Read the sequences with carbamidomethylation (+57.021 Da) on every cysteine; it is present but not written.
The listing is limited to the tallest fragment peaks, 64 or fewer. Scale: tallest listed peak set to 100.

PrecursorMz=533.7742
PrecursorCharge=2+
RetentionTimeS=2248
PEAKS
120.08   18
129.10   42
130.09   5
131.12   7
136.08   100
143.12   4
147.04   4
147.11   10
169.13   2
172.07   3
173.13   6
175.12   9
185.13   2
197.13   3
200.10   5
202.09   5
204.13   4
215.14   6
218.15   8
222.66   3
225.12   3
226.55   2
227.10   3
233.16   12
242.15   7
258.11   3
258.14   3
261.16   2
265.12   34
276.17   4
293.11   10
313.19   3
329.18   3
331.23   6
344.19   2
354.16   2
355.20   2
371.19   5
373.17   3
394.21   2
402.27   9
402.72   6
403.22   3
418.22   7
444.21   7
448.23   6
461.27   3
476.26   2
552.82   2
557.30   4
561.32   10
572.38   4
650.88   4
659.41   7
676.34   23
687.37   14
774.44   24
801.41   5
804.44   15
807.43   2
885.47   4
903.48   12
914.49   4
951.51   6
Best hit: YEDSGIALAK
ID confidence: 99%
Other possibilities: n/a
Mods: none; Formula: C47H75N11O17; Theoretical neutral mass: 1065.5342 Da; Share of listed intensity explained: 54%; Bond coverage: 8 of 9; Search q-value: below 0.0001; Residues the ladder does not order: G5-I6
Marked peaks: 136.08 imm(Y) | 129.10 y1-H2O+ | 265.12 a2+ | 774.44 y8+ | 903.48 y9+ | 147.11 y1+ | 293.11 b2+ | 402.27 y4+ | 218.15 y2+ | 242.15 int GIA | 659.41 y7+ | 331.23 y3+ | 130.09 y1-NH3+ | 572.38 y6+ | 885.47 y9-H2O+ | 258.14 int SGI | 373.17 int DSGI | 329.18 int SGIA | 185.13 int IA

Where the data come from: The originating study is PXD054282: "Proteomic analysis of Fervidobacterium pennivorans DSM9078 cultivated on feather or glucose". This sample is of Fervidobacterium pennivorans DSM 9078 origin. Recorded for this sample: strain: DSM 9078; genome: CP003260. The sample was digested using trypsin. Recorded on Orbitrap Exploris 480.